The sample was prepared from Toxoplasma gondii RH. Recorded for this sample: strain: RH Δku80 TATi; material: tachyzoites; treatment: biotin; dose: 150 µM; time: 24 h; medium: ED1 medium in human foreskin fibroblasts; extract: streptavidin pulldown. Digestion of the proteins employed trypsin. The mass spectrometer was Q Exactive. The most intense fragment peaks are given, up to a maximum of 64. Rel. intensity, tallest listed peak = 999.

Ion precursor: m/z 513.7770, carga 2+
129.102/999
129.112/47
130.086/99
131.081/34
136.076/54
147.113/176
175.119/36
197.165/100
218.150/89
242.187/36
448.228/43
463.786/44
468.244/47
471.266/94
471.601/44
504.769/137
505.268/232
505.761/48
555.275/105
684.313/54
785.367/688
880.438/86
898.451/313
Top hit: KLTESSYAK (secure, 99%)
PTMs: none
Monoisotopic mass: 1025.5393 Da
Precursor error: +0.1 ppm
Matched intensity: 86%
Bond coverage: 7 of 8
Measured neutral mass: 1025.539 Da
Order not shown by the fragments: S6-Y7
Peak annotations: 129.102 -> y_1-H2O | 130.086 -> y_1-NH3 | 136.076 -> imm(Y) | 147.113 -> y_1 | 218.150 -> y_2 | 242.187 -> b_2 | 468.244 -> y_4 | 504.769 -> precursor-H2O++ | 505.268 -> precursor-NH3++ | 555.275 -> y_5 | 684.313 -> y_6 | 785.367 -> y_7 | 880.438 -> b_8 | 898.451 -> y_8